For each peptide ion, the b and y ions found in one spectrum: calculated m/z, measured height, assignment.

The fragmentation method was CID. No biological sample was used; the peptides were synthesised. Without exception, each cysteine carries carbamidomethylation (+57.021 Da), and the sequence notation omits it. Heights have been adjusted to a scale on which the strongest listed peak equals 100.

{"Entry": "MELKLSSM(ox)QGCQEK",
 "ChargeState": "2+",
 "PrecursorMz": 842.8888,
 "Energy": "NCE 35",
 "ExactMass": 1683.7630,
 "mzs": [261.090, 276.155, 374.174, 404.214, 468.730, 502.269, 535.716, 564.245, 592.258, 615.353, 621.266, 641.285, 656.305, 702.385, 705.315, 712.847, 749.325, 769.836, 777.369, 789.417, 896.360, 936.453, 983.392, 1064.511, 1070.424, 1121.533, 1183.508, 1281.564, 1311.603, 1409.622, 1424.687, 1538.665],
 "intensities": [9, 1, 18, 4, 1, 11, 4, 8, 2, 43, 30, 2, 30, 15, 6, 92, 18, 13, 6, 11, 13, 8, 32, 11, 100, 5, 73, 6, 7, 6, 4, 7],
 "ann": ["b(2)+", "y(2)+", "b(3)+", "y(3)+", "b(8)++", "b(4)+", "y(9)++", "y(4)+", "y(10)++", "b(5)+", "y(5)+", "b(11)++", "y(11)++", "b(6)+", "b(12)++", "y(12)++", "y(6)+", "b(13)++", "y(13)++", "b(7)+", "y(7)+", "b(8)+", "y(8)+", "b(9)+", "y(9)+", "b(10)+", "y(10)+", "b(11)+", "y(11)+", "b(12)+", "y(12)+", "b(13)+"]}

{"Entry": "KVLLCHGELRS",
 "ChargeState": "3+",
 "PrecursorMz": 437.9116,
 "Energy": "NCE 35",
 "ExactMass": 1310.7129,
 "mzs": [341.255, 349.683, 375.235, 376.218, 404.729, 429.698, 469.250, 486.240, 504.278, 542.782, 561.299, 592.316, 603.842, 614.369, 698.358, 858.389],
 "intensities": [1, 12, 5, 10, 2, 100, 2, 10, 2, 43, 13, 40, 4, 3, 3, 1],
 "ann": ["b(3)+", "y(6)++", "y(3)+", "b(6)++", "b(7)++", "y(7)++", "b(8)++", "y(8)++", "y(4)+", "y(9)++", "y(5)+", "y(10)++", "b(10)++", "b(5)+", "y(6)+", "y(7)+"]}

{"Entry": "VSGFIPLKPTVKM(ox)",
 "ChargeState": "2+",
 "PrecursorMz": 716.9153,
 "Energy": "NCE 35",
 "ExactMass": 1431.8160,
 "mzs": [294.148, 391.198, 465.278, 504.282, 521.820, 591.317, 601.334, 623.865, 634.392, 667.381, 832.496, 842.513, 929.549, 1040.614, 1042.633, 1139.682, 1267.777],
 "intensities": [3, 7, 5, 12, 5, 12, 1, 6, 2, 5, 2, 2, 100, 1, 7, 9, 5],
 "ann": ["y(2)+", "b(4)+", "y(8)++", "b(5)+", "y(9)++", "y(5)+", "b(6)+", "y(11)++", "b(12)++", "y(12)++", "y(7)+", "b(8)+", "y(8)+", "b(10)+", "y(9)+", "b(11)+", "b(12)+"]}

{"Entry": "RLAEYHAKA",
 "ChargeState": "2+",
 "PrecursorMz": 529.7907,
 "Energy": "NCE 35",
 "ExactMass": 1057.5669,
 "mzs": [218.150, 289.187, 385.701, 421.219, 426.246, 451.740, 470.272, 485.267, 589.309, 633.336, 770.394, 841.432, 902.473],
 "intensities": [8, 6, 27, 28, 2, 4, 13, 100, 9, 7, 25, 33, 3],
 "ann": ["y(2)+", "y(3)+", "b(6)++", "b(7)++", "y(4)+", "y(8)++", "b(4)+", "b(8)++", "y(5)+", "b(5)+", "b(6)+", "b(7)+", "y(8)+"]}

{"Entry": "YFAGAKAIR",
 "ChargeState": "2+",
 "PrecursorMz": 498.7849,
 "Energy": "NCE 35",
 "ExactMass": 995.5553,
 "mzs": [175.119, 244.171, 279.690, 288.203, 308.200, 311.139, 343.719, 355.187, 359.240, 382.176, 411.729, 417.253, 439.198, 487.335, 510.235, 558.372, 615.394, 638.330, 686.431, 709.367, 822.451, 833.499],
 "intensities": [4, 1, 4, 4, 7, 31, 84, 1, 15, 12, 6, 54, 5, 47, 3, 11, 47, 6, 100, 4, 7, 3],
 "ann": ["y(1)+", "y(4)++", "y(5)++", "y(2)+", "y(6)++", "b(2)+", "y(7)++", "b(7)++", "y(3)+", "b(3)+", "b(8)++", "y(8)++", "b(4)+", "y(4)+", "b(5)+", "y(5)+", "y(6)+", "b(6)+", "y(7)+", "b(7)+", "b(8)+", "y(8)+"]}